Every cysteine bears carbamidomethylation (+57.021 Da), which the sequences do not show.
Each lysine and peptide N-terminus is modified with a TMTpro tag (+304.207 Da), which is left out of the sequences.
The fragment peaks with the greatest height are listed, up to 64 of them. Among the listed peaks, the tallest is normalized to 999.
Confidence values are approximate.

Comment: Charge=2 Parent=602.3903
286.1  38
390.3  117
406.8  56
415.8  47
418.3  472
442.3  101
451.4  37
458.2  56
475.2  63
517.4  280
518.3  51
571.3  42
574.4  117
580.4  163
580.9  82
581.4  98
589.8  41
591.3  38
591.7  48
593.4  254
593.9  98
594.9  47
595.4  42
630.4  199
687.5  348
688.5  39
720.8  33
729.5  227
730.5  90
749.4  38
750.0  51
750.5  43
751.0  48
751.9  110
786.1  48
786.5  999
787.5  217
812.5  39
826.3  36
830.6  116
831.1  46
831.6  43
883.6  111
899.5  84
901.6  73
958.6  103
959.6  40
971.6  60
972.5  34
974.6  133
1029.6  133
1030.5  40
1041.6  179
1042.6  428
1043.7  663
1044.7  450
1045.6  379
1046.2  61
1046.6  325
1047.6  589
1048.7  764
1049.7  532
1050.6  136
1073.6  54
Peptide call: IVIVTAGAR
How sure: almost certain
Modified residues: only the fixed ones | Precursor mass error: -0.9 ppm | Share of listed intensity explained: 40% | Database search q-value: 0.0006 | From protein: L-lactate dehydrogenase (LDHC, F6R1L3) | Location: 109-117 | Taxon: Macaca mulatta | Precursor neutral mass: 1202.766 Da | Order not fixed by the main ion series: none
Marked peaks: {"y5": 475.2, "y6": 574.4, "y7": 687.5, "y8": 786.5, "b1": 418.3, "b2": 517.4, "b3": 630.4, "b4": 729.5, "b5": 830.6, "b6": 901.6, "b7": 958.6, "b8": 1029.6, "y3-NH3": 286.1, "y5-NH3": 458.2, "b5-H2O": 812.5, "b6-H2O": 883.6, "a1": 390.3, "parent-H2O^2": 593.4, "b2 iso1": 518.3, "y7 iso1": 688.5, "b4 iso1": 730.5, "y8 iso1": 787.5, "b7 iso1": 959.6, "b8 iso1": 1030.5}

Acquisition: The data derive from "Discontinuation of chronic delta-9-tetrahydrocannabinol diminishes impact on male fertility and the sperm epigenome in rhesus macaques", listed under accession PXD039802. Derived from Macaca mulatta. The sample: run type: fraction series; material: seminal fluid; mixed conditions: pre-THC, moderate THC, heavy THC and post-discontinuation samples plus pooled reference. Digested with trypsin. Run on Orbitrap Fusion. Expect fragment mass errors of up to 0.5 m/z.